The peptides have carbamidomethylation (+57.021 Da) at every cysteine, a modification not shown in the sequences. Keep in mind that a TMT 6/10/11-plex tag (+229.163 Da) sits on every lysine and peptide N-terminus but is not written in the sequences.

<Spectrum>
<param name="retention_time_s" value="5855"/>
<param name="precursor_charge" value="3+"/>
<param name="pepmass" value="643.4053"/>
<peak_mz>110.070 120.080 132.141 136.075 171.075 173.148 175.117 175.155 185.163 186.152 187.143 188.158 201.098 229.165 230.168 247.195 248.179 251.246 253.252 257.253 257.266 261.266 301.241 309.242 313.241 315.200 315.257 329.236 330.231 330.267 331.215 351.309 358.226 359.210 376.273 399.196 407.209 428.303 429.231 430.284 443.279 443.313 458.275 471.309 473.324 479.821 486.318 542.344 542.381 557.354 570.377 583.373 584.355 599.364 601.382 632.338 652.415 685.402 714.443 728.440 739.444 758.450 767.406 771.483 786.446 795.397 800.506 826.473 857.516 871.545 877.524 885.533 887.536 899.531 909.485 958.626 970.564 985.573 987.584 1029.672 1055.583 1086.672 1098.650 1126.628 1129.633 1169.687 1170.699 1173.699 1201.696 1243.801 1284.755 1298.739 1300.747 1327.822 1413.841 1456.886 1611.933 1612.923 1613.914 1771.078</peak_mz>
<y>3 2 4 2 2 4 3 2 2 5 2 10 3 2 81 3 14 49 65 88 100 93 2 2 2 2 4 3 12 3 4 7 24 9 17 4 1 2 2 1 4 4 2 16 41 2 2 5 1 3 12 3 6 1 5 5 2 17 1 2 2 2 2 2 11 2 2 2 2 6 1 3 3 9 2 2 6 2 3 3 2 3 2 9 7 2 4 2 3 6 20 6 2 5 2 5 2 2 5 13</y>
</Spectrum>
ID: QIVDTIAKQPK
Conf.: high, 99%
Runners-up: none close
Chemical formula: C79[13C]12H157N18[15N]3O23
Mass error: -6.9 ppm
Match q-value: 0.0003
Species: Mytilus galloprovincialis
Precursor neutral mass: 1927.194 Da
Order not fixed by the main ion series: none
Peak labels: y1 at 376.273 | y2 at 473.324 | y3 at 601.382 | y4 at 958.626 | y4 2+ at 479.821 | y5 at 1029.672 | y7 at 1243.801 | b1 at 358.226 | b2 at 471.309 | b3 at 570.377 | b4 at 685.402 | b5 at 786.446 | b6 at 899.531 | b7 at 970.564 | b8 at 1327.822 | b9 2+ at 728.440 | y3-H2O at 583.373 | y3-NH3 at 584.355 | a1 at 330.231 | a2 at 443.313 | a3 at 542.381 | a5 at 758.450 | int. IVDT at 429.231 | int. AKQ at 557.354 | tag ion at 230.168

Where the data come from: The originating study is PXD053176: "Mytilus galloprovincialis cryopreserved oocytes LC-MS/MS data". The analysed material came from Mytilus galloprovincialis. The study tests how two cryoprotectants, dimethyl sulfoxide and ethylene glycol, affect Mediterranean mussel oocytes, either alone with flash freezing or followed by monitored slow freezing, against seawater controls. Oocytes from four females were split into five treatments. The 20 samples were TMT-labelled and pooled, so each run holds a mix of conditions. The sample: material: oocytes; multiplexed conditions: seawater control, DMSO 1.5 M, ethylene glycol 1.5 M, each cryoprotectant with flash freezing or monitored slow freezing; fraction: 7. Digestion was done with trypsin. For these measurements the instrument was LTQ Orbitrap Elite.